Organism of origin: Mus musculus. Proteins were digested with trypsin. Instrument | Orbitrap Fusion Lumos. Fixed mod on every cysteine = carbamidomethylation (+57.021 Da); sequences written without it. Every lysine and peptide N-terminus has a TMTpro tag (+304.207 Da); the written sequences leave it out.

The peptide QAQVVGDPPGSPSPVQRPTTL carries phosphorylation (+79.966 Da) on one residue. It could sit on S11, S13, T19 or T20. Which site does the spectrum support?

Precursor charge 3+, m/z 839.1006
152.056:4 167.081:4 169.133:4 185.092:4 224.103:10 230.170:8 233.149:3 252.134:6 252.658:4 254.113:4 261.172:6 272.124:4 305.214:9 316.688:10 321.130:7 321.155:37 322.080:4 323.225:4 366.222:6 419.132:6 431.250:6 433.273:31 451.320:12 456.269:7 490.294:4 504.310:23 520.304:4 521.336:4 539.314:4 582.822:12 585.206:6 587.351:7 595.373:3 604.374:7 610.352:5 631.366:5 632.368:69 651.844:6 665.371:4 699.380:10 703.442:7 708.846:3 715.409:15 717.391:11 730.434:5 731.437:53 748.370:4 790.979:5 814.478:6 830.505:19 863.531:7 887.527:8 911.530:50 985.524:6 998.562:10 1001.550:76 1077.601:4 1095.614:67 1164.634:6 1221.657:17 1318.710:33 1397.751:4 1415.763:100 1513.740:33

The peptide is QAQVVGDPPGS(+79.97)PSPVQRPTTL, with the modification on S11. ion(s): y9 at 998.562 and y10 at 1095.614 | fits: S11 | does not fit: S13. The ions y6 at 715.409, y8 at 911.530 and y10 at 1095.614 fit S11 and not T19. Putting the modification on S11 matches y6 at 715.409, y8 at 911.530 and y10 at 1095.614; putting it on T20 does not.

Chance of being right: 99%
Marked peaks: 233.15: y2, 431.25: y4, 587.35: y5, 715.41: y6, 814.48: y7, 911.53: y8, 456.27: y8^2+, 998.56: y9, 1095.61: y10, 708.85: y13^2+, 1513.74: y14, 433.27: b1, 504.31: b2, 632.37: b3, 731.44: b4, 830.51: b5, 887.53: b6, 1077.60: y10-H2O, 1164.63: y11-H3PO4, 582.82: y11-H3PO4^2+, 1221.66: y12-H3PO4, 1318.71: y13-H3PO4, 1415.76: y14-H3PO4, 748.37: y14-H2O^2+, 985.52: b7-NH3, 604.37: a3, 703.44: a4, 167.08: int PS-H2O, 185.09: int PS, 252.13: int PPG, 272.12: int VGD, 322.08: int PGS(+79.97), 419.13: int PPGS(+79.97), 665.37: int PSPVQR, 305.21: intact tag